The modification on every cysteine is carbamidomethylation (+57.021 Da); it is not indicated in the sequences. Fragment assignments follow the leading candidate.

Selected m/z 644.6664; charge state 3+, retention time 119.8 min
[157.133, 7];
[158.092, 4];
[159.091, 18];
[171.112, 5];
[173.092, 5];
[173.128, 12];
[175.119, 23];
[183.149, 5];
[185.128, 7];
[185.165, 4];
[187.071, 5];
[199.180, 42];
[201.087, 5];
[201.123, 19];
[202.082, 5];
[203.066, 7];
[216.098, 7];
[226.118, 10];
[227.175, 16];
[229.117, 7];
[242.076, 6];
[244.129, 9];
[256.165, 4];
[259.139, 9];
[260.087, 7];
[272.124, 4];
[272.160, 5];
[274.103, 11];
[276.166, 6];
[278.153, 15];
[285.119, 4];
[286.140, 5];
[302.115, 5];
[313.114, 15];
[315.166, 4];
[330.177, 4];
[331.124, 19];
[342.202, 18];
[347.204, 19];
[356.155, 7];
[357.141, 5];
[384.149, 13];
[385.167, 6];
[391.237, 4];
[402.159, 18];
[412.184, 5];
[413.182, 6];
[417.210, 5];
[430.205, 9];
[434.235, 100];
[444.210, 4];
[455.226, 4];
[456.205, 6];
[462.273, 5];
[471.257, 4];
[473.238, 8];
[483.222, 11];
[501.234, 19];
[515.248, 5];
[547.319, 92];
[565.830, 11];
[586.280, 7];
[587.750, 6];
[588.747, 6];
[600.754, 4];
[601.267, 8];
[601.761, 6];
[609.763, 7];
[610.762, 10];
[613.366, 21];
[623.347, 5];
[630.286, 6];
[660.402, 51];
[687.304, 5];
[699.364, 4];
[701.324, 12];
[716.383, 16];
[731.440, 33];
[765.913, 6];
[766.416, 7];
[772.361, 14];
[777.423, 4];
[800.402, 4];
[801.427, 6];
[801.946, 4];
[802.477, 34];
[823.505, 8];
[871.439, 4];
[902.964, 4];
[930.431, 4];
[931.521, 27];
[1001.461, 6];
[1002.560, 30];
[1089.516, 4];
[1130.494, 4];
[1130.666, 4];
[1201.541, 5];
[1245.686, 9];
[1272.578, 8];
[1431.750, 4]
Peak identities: 157.133 [int(AL-CO)]; 158.092 [y1-NH3]; 159.091 [W immonium]; 171.112 [int(AV)]; 173.092 [int(AT)]; 173.128 [int(LS-CO)]; 175.119 [y1]; 185.128 [int(AL)]; 187.071 [int(DA)]; 199.180 [int(LL-CO)]; 201.087 [int(AE)]; 201.123 [int(LS)]; 203.066 [int(SD)]; 216.098 [b3]; 227.175 [int(LL)]; 242.076 [int(GSD-H2O)]; 244.129 [int(DK)]; 256.165 [int(AAL)]; 259.139 [y2-NH3]; 260.087 [int(GSD)]; 272.124 [int(AEA)]; 272.160 [int(LSA)]; 274.103 [int(SDA)]; 276.166 [y2]; 286.140 [int(DAV)]; 302.115 [int(WD)]; 313.114 [b4-H2O]; 315.166 [int(DKA)]; 330.177 [y3-NH3]; 331.124 [b4]; 347.204 [y3]; 384.149 [b5-H2O]; 402.159 [b5]; 417.210 [y4-NH3]; 430.205 [int(WDK)]; 434.235 [y4]; 444.210 [int(DKAE)]; 473.238 [a6]; 483.222 [b6-H2O]; 501.234 [b6]; 547.319 [y5]; 565.830 [y11 2+]; 601.267 [b12 2+]; 623.347 [y12 2+]; 660.402 [y6]; 687.304 [b7]; 716.383 [y13 2+]; 731.440 [y7]; 765.913 [y14 2+]; 766.416 [y14 2+ iso1]; 801.427 [y15 2+]; 802.477 [y8]; 930.431 [b9]; 931.521 [y9]; 1001.461 [b10]; 1002.560 [y10]; 1130.494 [b11]; 1130.666 [y11]; 1201.541 [b12]; 1245.686 [y12]; 1272.578 [b13]; 1431.750 [y13]
Matches: {"AGSDAVWDKAEAALLSATR": 0.99}
Monoisotopic mass: 1930.9749 Da | Backbone bonds with an ion: 16 of 18 | Organism: Ruegeria pomeroyi | Measured neutral mass: 1930.977 Da | Order taken from the database: A1-S3

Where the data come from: Species in the dataset: Alteromonas macleodii and Ruegeria pomeroyi DSS-3. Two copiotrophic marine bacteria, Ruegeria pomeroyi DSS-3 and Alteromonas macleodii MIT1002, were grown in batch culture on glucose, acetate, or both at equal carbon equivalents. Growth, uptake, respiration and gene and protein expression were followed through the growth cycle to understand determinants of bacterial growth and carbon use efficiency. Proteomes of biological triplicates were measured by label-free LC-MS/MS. Experimental condition: strain: DSS-3; material: cells; medium: acetate. enzyme=trypsin. Instrument: Orbitrap Fusion.